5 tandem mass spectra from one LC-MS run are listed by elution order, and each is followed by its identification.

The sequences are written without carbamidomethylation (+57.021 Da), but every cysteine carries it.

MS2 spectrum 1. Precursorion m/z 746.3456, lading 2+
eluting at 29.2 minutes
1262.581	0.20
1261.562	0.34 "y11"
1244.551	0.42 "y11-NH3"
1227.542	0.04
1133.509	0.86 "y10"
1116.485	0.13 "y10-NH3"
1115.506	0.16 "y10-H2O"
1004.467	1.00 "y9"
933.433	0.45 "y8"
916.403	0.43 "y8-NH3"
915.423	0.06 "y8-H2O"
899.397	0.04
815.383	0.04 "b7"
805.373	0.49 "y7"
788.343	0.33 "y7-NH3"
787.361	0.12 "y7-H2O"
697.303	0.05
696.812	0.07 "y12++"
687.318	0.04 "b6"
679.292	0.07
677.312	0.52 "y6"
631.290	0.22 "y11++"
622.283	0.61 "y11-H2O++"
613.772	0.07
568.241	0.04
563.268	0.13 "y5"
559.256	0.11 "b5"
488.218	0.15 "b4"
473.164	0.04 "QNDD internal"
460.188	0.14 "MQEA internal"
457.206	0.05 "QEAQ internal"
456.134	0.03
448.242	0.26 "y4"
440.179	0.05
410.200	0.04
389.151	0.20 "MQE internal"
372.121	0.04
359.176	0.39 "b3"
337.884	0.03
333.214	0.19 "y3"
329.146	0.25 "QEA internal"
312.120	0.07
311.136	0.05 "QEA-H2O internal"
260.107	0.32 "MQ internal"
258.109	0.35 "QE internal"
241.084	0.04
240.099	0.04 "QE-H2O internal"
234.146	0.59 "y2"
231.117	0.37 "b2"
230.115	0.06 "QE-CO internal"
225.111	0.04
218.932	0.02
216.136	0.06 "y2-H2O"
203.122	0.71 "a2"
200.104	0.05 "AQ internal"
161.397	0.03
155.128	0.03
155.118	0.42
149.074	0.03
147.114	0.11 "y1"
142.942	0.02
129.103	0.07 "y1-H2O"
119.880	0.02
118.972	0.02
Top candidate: VMQEAQQNDDVSK
Match probability: 99%
Modified residues: none | Precursor mass error: +6.4 ppm | Source protein: Serine/threonine-protein phosphatase 4 regulatory subunit 3A (PPP4R3A, Q6IN85) | Organism: Homo sapiens | Observed mass: 1490.677 Da

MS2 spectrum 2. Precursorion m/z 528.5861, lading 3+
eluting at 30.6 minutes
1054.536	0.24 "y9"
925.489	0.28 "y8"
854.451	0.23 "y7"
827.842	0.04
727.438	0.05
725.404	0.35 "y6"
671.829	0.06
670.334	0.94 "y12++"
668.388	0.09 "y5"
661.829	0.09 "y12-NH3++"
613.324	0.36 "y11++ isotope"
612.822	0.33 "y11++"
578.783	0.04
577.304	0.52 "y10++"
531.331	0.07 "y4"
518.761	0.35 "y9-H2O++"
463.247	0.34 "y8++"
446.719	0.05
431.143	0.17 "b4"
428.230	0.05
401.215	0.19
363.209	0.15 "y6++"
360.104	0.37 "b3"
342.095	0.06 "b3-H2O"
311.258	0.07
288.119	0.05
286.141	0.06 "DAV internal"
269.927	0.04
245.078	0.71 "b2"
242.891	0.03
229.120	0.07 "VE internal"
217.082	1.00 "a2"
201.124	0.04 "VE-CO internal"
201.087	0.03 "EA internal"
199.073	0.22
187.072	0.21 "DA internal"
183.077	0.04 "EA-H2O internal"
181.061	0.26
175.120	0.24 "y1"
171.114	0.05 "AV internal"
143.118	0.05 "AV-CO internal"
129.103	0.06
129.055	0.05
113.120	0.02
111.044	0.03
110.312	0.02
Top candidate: DEDAVEAEGHEVKR
Match probability: 99%
Modified residues: none | Precursor mass error: +8.9 ppm | Source protein: Serine/threonine-protein phosphatase 4 regulatory subunit 2 (PPP4R2, Q9NY27) | Organism: Homo sapiens | Observed mass: 1582.736 Da

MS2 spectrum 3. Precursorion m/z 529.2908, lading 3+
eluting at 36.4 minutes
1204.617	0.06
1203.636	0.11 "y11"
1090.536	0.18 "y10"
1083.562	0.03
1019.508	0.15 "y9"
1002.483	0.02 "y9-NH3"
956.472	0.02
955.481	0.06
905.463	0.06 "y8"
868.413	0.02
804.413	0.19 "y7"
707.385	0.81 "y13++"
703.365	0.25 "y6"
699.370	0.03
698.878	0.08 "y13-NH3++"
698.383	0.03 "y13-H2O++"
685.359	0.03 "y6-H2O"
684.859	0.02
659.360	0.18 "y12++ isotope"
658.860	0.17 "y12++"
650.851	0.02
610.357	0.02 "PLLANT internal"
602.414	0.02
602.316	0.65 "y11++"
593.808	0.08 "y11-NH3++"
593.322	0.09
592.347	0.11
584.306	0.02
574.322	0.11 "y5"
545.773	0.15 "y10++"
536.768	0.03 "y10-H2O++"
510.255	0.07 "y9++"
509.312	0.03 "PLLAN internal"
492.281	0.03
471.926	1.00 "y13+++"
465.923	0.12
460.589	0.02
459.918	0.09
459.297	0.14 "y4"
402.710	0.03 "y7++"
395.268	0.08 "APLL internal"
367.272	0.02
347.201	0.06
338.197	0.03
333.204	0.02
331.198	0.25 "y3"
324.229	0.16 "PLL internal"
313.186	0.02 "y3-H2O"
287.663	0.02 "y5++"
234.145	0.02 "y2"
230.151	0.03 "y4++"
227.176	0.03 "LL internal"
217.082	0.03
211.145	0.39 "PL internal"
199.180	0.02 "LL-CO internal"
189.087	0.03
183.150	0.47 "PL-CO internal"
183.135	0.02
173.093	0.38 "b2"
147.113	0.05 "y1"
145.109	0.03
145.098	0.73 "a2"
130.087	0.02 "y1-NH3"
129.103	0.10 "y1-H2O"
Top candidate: TAPLLANTTEDKPSK
Match probability: 99%
Modified residues: none | Precursor mass error: +9.2 ppm | Source protein: Serine/threonine-protein phosphatase 4 regulatory subunit 3A (PPP4R3A, Q6IN85) | Organism: Homo sapiens | Observed mass: 1584.851 Da

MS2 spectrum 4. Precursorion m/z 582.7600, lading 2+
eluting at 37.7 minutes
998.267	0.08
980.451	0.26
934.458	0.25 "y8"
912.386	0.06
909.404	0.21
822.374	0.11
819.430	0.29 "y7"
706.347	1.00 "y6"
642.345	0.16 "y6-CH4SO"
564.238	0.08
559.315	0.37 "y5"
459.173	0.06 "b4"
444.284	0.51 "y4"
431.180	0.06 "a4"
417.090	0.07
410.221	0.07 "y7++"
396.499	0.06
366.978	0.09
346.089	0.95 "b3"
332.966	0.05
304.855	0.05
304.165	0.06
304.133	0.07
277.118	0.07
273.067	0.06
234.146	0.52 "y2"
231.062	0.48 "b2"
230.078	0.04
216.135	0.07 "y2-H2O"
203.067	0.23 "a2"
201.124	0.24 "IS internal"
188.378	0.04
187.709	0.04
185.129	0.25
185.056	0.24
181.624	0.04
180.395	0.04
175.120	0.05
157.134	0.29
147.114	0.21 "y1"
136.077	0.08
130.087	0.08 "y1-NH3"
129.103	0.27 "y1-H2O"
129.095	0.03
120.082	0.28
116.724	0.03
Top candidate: DDDIM[Oxidation]DPISK
Match probability: 99%
Modified residues: oxidation on M5 | Precursor mass error: +3.3 ppm | Source protein: Serine/threonine-protein phosphatase 4 regulatory subunit 3A (PPP4R3A, Q6IN85) | Organism: Homo sapiens | Observed mass: 1163.505 Da

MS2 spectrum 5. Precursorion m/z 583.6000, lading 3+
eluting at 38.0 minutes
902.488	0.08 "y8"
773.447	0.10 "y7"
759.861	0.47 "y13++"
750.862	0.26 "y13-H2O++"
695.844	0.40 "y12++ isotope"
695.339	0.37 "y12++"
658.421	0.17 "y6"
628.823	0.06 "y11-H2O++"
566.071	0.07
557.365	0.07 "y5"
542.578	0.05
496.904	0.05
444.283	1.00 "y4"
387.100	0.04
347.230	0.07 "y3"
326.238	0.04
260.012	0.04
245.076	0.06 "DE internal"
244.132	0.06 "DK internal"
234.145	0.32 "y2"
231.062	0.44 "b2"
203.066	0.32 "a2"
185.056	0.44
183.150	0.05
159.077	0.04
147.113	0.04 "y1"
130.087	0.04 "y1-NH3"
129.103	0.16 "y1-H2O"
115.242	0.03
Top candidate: DDEDEDKEDTLPLSK
Match probability: 99%
Modified residues: none | Precursor mass error: +8.3 ppm | Source protein: Serine/threonine-protein phosphatase 4 regulatory subunit 3A (PPP4R3A, Q6IN85) | Organism: Homo sapiens | Observed mass: 1747.778 Da

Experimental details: Sample: Homo sapiens. Fragmentation: HCD.